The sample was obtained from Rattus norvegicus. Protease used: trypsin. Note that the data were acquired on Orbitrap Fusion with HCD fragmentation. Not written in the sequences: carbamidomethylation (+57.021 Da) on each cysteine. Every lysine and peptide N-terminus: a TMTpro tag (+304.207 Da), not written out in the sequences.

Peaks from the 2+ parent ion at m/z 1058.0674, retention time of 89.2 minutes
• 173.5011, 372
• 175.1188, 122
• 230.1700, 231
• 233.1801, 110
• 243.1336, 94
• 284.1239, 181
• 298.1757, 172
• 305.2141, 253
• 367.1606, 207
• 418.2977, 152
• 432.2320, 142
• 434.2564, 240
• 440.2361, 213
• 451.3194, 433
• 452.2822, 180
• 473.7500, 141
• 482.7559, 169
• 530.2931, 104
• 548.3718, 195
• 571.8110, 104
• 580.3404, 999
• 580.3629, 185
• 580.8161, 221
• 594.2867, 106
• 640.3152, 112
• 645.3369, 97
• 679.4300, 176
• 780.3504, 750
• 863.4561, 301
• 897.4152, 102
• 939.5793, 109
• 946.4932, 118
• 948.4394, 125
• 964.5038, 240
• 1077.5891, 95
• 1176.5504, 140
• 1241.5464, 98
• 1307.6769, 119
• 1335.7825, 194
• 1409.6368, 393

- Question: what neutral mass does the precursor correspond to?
  The calculation (m/z − 1.00728) × 2 returns 2114.120 Da.

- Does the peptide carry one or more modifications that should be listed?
  None.

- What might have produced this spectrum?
  ECADPALDFLVEK
Certainty: 99%

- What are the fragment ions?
  int(ADP) at 284.1239, whole tag at 305.2141, b1 at 434.2564, y1 at 451.3194, y2 at 580.3629, b2 at 594.2867, y3 at 679.4300, b4 at 780.3504, y5 at 939.5793, b6 at 948.4394, b8 at 1176.5504, y9 at 1335.7825
Probably mixed in: FQPGETLTEILETPATNEQEAEHQR (3+), giving y1 at 175.1188, y3 at 440.2361, b2 at 580.3404, y5 at 640.3152, b5 at 863.4561, y7 at 897.4152, b6 at 964.5038, b7 at 1077.5891, y10 at 1241.5464, b9 at 1307.6769, y12 at 1409.6368